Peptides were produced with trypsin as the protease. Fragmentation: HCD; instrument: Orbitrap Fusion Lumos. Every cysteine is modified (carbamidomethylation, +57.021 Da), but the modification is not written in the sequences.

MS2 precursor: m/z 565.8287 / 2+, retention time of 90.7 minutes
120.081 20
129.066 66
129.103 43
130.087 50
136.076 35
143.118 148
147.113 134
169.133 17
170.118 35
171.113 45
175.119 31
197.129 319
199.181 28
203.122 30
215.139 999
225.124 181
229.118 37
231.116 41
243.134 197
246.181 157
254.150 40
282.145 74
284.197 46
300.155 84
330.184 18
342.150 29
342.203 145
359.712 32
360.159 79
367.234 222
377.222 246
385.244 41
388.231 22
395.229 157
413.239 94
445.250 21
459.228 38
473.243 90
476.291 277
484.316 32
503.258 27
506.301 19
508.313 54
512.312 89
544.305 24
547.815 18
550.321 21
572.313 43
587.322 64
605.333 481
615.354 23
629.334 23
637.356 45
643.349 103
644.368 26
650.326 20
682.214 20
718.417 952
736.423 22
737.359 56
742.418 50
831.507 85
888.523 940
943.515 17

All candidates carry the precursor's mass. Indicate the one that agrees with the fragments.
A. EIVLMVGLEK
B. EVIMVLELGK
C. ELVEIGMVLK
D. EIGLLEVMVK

D, sequence EIGLLEVMVK. b and y ions with a match: 6 for A, 6 for B, 5 for C and 12 for D.

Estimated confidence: very high, 99%
Peak identities: 215.14 a2, 718.42 y6, 888.52 y8, 605.33 y5, 476.29 y4, 377.22 y3, 243.13 b2, 225.12 b2-H2O, 395.23 b4-H2O, 246.18 y2, 143.12 internal-IG-CO, 342.20 internal-LEV, 147.11 y1, 413.24 b4, 473.24 internal-LEVM, 831.51 y7, 300.16 b3, 360.16 internal-EVM, 282.15 b3-H2O, 587.32 y5-H2O, 508.31 b5-H2O, 130.09 y1-NH3, 284.20 internal-IGL, 171.11 internal-IG, 637.36 b6-H2O, 129.10 y1-H2O, 385.24 a4, 231.12 internal-VM, 459.23 internal-EVMV, 229.12 internal-EV, 359.71 y6++, 203.12 internal-VM-CO, 342.15 internal-EVM-H2O, 736.42 b7-H2O, 330.18 internal-VMV